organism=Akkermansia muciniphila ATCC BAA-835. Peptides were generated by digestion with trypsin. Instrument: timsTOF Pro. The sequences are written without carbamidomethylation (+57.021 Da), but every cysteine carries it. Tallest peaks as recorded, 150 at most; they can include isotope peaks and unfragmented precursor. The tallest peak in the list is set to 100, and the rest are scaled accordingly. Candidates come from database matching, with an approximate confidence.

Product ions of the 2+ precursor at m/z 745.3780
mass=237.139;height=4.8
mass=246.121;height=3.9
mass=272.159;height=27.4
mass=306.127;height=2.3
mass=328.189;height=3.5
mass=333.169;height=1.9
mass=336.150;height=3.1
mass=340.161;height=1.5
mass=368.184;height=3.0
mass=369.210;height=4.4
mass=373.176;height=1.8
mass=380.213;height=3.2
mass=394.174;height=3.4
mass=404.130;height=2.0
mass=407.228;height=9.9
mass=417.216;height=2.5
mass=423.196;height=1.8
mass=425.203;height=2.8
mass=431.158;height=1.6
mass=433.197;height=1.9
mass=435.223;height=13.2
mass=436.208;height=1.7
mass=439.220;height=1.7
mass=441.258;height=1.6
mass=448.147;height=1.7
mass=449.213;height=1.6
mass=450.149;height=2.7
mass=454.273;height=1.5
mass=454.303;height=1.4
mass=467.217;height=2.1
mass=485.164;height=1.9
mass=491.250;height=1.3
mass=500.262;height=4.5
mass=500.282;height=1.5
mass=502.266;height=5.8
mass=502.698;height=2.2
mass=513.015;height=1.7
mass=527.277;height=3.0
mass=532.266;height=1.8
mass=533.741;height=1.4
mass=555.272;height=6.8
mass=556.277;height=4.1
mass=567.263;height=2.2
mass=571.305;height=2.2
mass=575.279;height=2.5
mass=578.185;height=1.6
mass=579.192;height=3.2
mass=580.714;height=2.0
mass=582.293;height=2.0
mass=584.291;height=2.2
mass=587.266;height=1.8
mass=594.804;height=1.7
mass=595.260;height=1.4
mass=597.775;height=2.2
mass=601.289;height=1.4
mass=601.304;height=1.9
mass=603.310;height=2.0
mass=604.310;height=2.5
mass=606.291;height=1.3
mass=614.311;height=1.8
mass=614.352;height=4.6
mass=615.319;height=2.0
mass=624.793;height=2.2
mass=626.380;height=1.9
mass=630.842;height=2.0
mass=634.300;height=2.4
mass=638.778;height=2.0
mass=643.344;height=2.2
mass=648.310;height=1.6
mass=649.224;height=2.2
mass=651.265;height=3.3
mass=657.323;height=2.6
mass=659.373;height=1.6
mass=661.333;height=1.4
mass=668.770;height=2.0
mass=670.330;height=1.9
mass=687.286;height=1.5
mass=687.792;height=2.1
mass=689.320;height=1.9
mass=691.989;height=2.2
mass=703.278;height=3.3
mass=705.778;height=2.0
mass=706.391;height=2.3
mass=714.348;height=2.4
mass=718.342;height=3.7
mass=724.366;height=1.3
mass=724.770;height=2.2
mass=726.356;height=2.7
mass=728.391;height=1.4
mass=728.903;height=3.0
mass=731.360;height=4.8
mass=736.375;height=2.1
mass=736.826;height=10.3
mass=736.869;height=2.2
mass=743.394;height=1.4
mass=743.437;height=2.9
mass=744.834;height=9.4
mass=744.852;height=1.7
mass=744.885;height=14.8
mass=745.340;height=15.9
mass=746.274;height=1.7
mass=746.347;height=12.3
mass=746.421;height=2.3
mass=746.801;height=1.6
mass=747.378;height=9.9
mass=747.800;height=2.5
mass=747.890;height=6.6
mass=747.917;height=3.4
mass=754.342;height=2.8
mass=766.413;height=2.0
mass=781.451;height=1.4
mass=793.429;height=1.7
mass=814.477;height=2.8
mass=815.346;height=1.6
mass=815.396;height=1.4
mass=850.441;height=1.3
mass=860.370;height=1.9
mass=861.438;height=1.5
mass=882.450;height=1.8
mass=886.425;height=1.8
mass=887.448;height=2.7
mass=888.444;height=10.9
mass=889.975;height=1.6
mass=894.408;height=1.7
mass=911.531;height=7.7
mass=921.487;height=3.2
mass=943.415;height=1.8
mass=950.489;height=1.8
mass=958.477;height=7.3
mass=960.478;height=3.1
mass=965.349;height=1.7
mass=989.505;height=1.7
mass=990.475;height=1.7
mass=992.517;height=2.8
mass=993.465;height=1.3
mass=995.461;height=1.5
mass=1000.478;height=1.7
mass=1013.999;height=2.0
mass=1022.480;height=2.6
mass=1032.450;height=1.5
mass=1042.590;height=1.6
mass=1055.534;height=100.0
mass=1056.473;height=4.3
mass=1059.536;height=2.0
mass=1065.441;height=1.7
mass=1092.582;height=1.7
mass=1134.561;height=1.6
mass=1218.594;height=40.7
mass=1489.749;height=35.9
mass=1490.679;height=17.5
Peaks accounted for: [(272.159, "b_3"), (407.228, "a_4"), (417.216, "b_4-H2O"), (435.223, "b_4"), (532.266, "b_5"), (555.272, "int PAGSEL"), (556.277, "int PAGSEL iso1"), (601.289, "y_12-NH3++"), (603.310, "b_6"), (614.352, "y_6"), (726.356, "y_7-NH3"), (736.375, "prec-H2O++"), (736.869, "prec-NH3++"), (743.394, "y_7"), (747.378, "b_8"), (887.448, "y_9"), (958.477, "y_10"), (989.505, "b_10"), (1055.534, "y_11"), (1218.594, "y_12"), (1489.749, "prec")]
Best match: TAVYPAGSELPAADK
Est. probability: 85%
Other contenders: nothing close
Monoisotopic mass: 1488.7460 Da | Mass error: -3.1 ppm | Intensity explained: 43% | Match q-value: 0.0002 | Protein: N-acetylglucosamine-6-phosphate deacetylase (Amuc_0948, B2UQP5) | Precursor neutral mass: 1488.741 Da | Cleavage: one end was not made by the enzyme | Order taken from the database: T1-V3, G7-S8, P11-K15